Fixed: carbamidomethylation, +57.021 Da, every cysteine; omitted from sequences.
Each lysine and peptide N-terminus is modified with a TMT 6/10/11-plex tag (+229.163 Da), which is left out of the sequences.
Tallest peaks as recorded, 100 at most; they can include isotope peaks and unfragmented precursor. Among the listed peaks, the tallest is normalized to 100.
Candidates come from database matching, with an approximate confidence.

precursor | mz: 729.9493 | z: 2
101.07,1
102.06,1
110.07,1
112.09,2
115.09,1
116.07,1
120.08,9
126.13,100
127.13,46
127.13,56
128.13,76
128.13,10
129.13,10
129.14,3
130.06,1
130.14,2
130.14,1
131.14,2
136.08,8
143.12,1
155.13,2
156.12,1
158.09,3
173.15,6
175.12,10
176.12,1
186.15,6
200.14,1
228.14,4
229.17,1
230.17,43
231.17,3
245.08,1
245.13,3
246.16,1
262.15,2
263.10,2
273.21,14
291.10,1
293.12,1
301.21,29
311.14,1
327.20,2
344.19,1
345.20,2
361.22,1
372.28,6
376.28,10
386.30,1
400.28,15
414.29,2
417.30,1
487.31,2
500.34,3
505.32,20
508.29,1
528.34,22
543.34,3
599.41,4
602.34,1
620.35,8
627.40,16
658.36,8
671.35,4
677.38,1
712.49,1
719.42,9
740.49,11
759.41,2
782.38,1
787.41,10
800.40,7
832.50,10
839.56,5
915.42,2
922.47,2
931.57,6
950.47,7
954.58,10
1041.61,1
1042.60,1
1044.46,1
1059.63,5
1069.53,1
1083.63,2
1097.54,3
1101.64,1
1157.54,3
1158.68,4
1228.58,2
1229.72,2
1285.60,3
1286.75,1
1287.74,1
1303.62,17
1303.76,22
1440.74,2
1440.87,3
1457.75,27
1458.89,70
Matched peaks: 101.07 -> immonium Q; 102.06 -> immonium E; 126.13 -> reporter; 127.13 -> reporter; 127.13 -> reporter; 128.13 -> reporter; 128.13 -> reporter; 129.13 -> reporter; 129.14 -> reporter; 130.14 -> reporter; 130.14 -> reporter; 131.14 -> reporter; 230.17 -> cleaved tag; 231.17 -> cleaved tag iso1; 273.21 -> a1; 301.21 -> b1; 327.20 -> internal VQV; 372.28 -> a2; 376.28 -> y1; 400.28 -> b2; 487.31 -> y2-H2O; 500.34 -> a3; 505.32 -> y2; 528.34 -> b3; 599.41 -> a4; 602.34 -> y3-H2O; 620.35 -> y3; 627.40 -> b4; 712.49 -> a5; 719.42 -> y4; 740.49 -> b5; 832.50 -> y5; 839.56 -> b6; 931.57 -> y6; 954.58 -> b7; 1041.61 -> y7-H2O; 1042.60 -> y7-NH3; 1059.63 -> y7; 1083.63 -> b8; 1458.89 -> precursor
Proposed sequence: AVQVIVDEK (99%)
Modified residues: only the fixed ones; Precursor mass error: -1.3 ppm; Backbone bonds with an ion: 8 of 8; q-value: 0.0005; Source protein: Malic enzyme (NAD-binding) (maeA, Q0K6Z3); Location: 476-484

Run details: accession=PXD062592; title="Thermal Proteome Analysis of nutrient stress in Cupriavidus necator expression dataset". Sample: Cupriavidus necator H16. Recorded for this sample: strain: H16; material: cells. Proteins were proteolysed with trypsin. Instrument of acquisition: Q Exactive. Where isotope peaks gave a fragment's charge, it was converted to its singly charged m/z.